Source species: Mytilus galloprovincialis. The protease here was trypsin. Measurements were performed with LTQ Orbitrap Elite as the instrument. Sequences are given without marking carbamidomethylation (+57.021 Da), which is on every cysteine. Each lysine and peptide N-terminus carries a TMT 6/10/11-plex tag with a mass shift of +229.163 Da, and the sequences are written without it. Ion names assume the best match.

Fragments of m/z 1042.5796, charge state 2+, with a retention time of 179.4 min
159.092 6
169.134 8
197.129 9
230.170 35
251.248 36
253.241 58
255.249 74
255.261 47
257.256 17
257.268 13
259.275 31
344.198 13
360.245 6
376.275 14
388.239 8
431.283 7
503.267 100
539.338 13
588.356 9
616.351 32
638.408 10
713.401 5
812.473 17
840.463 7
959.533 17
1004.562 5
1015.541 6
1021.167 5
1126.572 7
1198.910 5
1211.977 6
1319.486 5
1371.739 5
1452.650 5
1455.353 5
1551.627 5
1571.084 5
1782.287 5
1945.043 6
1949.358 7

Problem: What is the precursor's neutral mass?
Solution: 2083.145 Da, where the mass equals 2 times (m/z − 1.00728).

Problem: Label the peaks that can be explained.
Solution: 376.275 y1, 539.338 y2, 638.408 y3, 840.463 y5, 1371.739 y9, 388.239 b2, 503.267 b3, 616.351 b4, 713.401 b5, 812.473 b6, 959.533 b7, 360.245 a2, 588.356 a4, 344.198 int. PVF, 159.092 immonium W, 230.170 cleaved tag

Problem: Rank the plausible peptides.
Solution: GTDLPVFVWSDVYK
ID confidence: 99%
Alternative assignments: -

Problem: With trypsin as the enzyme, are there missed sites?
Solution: Zero missed sites.

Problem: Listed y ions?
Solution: y1, y2, y3, y5 and y9.

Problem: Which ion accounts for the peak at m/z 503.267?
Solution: m/z 503.267 is identified as b3, representing the first 3 residues (GTD), charge 1+.